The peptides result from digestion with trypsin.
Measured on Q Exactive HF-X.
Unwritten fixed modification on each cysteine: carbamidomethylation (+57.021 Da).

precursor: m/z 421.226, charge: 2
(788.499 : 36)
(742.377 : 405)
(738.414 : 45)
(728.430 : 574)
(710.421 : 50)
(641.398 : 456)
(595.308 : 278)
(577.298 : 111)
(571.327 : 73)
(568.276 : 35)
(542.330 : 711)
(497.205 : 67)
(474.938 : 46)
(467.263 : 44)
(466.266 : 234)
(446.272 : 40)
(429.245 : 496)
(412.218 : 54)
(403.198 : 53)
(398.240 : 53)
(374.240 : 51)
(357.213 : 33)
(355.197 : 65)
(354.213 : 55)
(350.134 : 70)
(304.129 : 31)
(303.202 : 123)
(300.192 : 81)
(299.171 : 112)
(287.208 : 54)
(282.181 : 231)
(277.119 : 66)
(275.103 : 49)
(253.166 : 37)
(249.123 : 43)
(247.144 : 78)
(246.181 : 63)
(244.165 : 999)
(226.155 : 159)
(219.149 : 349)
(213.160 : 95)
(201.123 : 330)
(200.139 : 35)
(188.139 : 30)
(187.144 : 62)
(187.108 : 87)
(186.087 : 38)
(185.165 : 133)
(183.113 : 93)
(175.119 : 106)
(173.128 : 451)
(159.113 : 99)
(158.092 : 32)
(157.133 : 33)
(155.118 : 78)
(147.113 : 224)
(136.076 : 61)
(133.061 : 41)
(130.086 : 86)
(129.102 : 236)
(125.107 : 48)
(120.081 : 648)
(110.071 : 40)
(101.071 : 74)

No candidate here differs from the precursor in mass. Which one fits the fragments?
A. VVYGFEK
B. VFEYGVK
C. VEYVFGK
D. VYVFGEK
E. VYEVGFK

B, i.e. VFEYGVK. The counts of b and y ions that match are 2 for A, 7 for B, 2 for C, 2 for D and 2 for E.

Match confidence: firm
Annotation: 120.081 (imm(F)); 129.102 (y1-H2O); 130.086 (y1-NH3); 136.076 (imm(Y)); 147.113 (y1); 219.149 (a2); 246.181 (y2); 247.144 (b2); 303.202 (y3); 350.134 (internal EYG); 412.218 (prec-H2O²⁺); 466.266 (y4); 497.205 (internal FEYG); 577.298 (y5-H2O); 595.308 (y5); 742.377 (y6)